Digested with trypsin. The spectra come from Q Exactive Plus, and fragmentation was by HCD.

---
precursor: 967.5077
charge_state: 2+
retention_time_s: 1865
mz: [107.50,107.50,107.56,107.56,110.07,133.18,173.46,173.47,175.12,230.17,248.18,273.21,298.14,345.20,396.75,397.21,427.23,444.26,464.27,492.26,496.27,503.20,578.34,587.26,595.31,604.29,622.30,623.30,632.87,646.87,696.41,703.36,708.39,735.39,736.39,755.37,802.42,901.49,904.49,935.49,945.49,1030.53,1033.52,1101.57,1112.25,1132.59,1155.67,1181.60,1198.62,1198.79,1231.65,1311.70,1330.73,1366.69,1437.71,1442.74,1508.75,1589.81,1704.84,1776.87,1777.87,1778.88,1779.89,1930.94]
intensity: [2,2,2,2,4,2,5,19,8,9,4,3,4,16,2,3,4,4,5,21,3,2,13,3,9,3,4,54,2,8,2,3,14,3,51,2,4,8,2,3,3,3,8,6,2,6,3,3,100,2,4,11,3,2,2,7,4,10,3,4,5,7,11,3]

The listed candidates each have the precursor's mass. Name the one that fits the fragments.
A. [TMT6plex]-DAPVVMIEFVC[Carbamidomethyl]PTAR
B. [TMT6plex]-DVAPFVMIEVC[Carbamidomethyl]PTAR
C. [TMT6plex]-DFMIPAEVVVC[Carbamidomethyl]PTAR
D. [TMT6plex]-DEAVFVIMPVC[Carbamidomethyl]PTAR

The answer is C.

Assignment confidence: 99%
Fragment ions: [(175.12, "y1"), (444.26, "y4"), (604.29, "y5"), (703.36, "y6"), (802.42, "y7"), (901.49, "y8"), (1030.53, "y9"), (1101.57, "y10"), (1198.62, "y11"), (1311.70, "y12"), (1442.74, "y13"), (1589.81, "y14"), (345.20, "b1"), (492.26, "b2"), (623.30, "b3"), (736.39, "b4"), (1033.52, "b7"), (1132.59, "b8"), (1231.65, "b9"), (1330.73, "b10"), (427.23, "y4-NH3"), (587.26, "y5-NH3"), (1181.60, "y11-NH3"), (464.27, "a2"), (595.31, "a3"), (708.39, "a4"), (298.14, "int. PAE"), (397.21, "int. PAEV"), (496.27, "int. PAEVV"), (230.17, "intact tag")]